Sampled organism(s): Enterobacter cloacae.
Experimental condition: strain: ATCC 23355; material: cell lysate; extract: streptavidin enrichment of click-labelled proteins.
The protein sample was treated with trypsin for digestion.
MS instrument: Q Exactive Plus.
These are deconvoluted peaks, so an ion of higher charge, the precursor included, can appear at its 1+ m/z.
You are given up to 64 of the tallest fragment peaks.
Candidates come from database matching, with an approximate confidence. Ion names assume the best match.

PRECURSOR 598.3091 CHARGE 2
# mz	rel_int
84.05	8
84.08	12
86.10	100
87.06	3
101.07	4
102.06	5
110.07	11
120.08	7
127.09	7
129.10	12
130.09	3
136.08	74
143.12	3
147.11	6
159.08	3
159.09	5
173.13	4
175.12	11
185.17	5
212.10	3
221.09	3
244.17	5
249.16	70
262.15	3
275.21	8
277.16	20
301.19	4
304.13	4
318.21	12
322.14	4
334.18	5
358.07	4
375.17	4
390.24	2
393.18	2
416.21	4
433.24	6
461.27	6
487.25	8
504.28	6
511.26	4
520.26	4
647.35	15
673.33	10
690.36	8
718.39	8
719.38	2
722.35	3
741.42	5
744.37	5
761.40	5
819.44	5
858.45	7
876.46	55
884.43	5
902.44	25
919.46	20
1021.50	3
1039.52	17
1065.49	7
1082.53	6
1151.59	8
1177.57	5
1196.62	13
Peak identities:
147.11  y1 +K
318.21  y2 +K[+43.0058]
433.24  y3 +D
504.28  y4 +A
690.36  y5 +W
761.40  y6 +A
919.46  y8 +GT
1082.53  y9 +Y
277.16  b2 +IY
334.18  b3 +G
129.10  y1-H2O
130.09  y1-NH3
301.19  y2-NH3
416.21  y3-NH3
487.25  y4-NH3
673.33  y5-NH3
744.37  y6-NH3
902.44  y8-NH3
1065.49  y9-NH3
249.16  a2
159.08  internal-GT
221.09  internal-YG
304.13  internal-YGT-H2O
322.14  internal-YGT
393.18  internal-YGTA
84.08  K-NH3 immonium
86.10  L/I immonium
136.08  Y immonium
159.09  W immonium
Putative peptide: IYGTAWADK[+43.0058]K [high, 90%]
Modifications: carbamylation on K9; Chemical formula: C55H82N14O16; Mass error: +0.3 ppm; Matched intensity: 63%; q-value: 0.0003; Protein: Threonine--tRNA ligase (thrS, A0AB37VCB6); Measured neutral mass: 1194.604 Da; Order taken from the database: none